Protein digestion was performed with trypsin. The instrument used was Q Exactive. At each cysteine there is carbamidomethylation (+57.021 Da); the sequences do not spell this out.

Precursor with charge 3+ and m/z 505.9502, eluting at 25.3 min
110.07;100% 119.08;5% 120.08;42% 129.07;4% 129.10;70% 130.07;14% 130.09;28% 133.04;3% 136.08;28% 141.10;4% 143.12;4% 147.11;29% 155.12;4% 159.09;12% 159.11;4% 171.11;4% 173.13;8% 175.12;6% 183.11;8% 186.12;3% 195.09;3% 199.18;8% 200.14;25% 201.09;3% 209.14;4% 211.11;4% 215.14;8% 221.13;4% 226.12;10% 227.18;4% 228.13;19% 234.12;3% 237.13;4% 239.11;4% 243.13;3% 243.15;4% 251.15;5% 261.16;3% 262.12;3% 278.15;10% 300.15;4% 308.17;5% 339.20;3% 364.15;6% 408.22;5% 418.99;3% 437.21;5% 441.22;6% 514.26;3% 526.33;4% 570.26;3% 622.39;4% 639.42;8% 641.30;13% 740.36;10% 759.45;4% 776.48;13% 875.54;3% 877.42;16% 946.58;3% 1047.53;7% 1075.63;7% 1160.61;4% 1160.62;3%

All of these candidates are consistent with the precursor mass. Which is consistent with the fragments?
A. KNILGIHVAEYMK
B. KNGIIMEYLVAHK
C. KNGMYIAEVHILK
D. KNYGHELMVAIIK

The answer is KNILGIHVAEYMK, option A. How many b and y ions match? 16 for A, 3 for B, 2 for C and 2 for D.

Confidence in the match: confident, 99%
Peaks accounted for:
110.07	imm. H
129.10	y1-H2O
147.11	y1
130.09	y1-NH3
136.08	imm. Y
200.14	internal NI-CO
228.13	internal NI
877.42	y7
641.30	y5
776.48	b7
740.36	y6
226.12	b2-NH3
278.15	y2
199.18	internal IL-CO
639.42	b6
1075.63	b10
1047.53	y9
441.22	y3
364.15	internal AEY
251.15	internal IH
308.17	internal GIH
437.21	internal HVAE
759.45	b7-NH3
237.13	internal HV
171.11	internal LG
143.12	internal LG-CO
1160.61	y10
209.14	internal HV-CO
300.15	internal VAE
227.18	internal IL
243.15	b2
526.33	b5
622.39	b6-NH3
201.09	internal AE
570.26	y4
946.58	b9
875.54	b8
339.20	b3-NH3